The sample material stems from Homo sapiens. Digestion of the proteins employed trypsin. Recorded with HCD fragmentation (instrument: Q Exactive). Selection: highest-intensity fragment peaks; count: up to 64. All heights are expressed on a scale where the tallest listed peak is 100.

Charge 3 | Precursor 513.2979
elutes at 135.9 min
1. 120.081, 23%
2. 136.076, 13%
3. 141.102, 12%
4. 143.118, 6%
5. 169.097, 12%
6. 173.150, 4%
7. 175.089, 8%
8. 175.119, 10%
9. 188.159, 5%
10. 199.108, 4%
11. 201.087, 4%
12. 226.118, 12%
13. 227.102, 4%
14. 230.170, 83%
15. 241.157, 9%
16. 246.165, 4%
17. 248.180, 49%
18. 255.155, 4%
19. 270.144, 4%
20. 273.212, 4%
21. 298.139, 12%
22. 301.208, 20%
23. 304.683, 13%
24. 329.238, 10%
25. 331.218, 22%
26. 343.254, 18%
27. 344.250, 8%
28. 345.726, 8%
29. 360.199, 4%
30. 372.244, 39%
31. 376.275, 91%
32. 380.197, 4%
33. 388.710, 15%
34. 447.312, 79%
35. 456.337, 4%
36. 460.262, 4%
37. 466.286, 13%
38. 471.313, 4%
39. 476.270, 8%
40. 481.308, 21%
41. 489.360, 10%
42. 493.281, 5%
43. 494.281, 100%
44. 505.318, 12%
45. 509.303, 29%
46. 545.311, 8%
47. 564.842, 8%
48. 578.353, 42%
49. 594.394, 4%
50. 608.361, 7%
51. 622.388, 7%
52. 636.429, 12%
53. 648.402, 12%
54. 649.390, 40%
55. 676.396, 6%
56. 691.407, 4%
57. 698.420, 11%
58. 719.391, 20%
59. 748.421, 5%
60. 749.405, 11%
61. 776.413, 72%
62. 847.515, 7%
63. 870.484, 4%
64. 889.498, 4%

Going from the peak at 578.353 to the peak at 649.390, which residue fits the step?
The two peaks differ by 71.037; this matches alanine (A), residue mass 71.037.

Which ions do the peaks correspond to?
376.275 y1+ +K[TMT6plex], 447.312 y2+ +A, 578.353 y3+ +M, 649.390 y4+ +A, 331.218 b1+ +[TMT6plex]-T, 494.281 b2+ +Y, 719.391 b4+ +PQ, 776.413 b5+ +G, 889.498 b6+ +L, 476.270 b2-H2O+, 466.286 a2+, 748.421 a5+, 226.118 int(PQ), 136.076 Y immonium, 230.170 tag ion

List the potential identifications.
1) [TMT6plex]-TYPQGLAMAK[TMT6plex]	99%

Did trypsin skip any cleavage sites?
The peptide contains none.